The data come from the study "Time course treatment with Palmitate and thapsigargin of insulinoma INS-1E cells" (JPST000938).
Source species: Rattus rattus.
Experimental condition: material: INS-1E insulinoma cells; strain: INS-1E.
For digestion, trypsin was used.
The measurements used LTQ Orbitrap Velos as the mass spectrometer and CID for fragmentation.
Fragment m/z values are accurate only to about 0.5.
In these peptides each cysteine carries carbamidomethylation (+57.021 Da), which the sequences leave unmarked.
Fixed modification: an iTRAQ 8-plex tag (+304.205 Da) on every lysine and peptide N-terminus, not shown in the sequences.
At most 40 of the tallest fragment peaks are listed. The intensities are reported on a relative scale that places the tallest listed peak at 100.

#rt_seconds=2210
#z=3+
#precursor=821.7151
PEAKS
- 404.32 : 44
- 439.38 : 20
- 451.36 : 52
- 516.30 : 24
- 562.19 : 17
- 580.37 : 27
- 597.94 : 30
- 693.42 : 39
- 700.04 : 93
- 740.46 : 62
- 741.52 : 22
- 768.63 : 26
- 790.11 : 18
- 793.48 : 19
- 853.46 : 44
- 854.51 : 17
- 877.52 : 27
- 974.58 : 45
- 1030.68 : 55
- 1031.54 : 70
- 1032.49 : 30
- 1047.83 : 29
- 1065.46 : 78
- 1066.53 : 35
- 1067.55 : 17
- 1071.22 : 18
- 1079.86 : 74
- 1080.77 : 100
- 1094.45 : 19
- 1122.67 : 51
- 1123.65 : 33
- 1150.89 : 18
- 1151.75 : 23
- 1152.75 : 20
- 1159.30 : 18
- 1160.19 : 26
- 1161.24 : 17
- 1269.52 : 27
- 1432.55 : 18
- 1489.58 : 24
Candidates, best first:
1. VCECPDGFYGPHCEK - firm
Matched intensity: 63% | Bonds covered: 12 of 14 | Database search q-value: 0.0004 | From protein: Wnt inhibitory factor 1 (Wif1, Q6IN38) | Position in protein: 197-211 | Observed mass: 2462.123 Da | Residues whose order the peaks leave open: C2-E3, P5-D6
Identified fragments: {"b1": 404.32, "y4^2": 439.38, "y1": 451.36, "y6^2": 516.30, "b7^2": 562.19, "y2": 580.37, "y7^2": 597.94, "b3": 693.42, "y9^2": 700.04, "y3": 740.46, "y3 iso1": 741.52, "b4": 853.46, "b4 iso1": 854.51, "y4": 877.52, "y5": 974.58, "y14^2": 1030.68, "y6": 1031.54, "y6 iso1": 1032.49, "b6": 1065.46, "b6 iso1": 1066.53, "b8": 1269.52, "b9": 1432.55, "b10": 1489.58}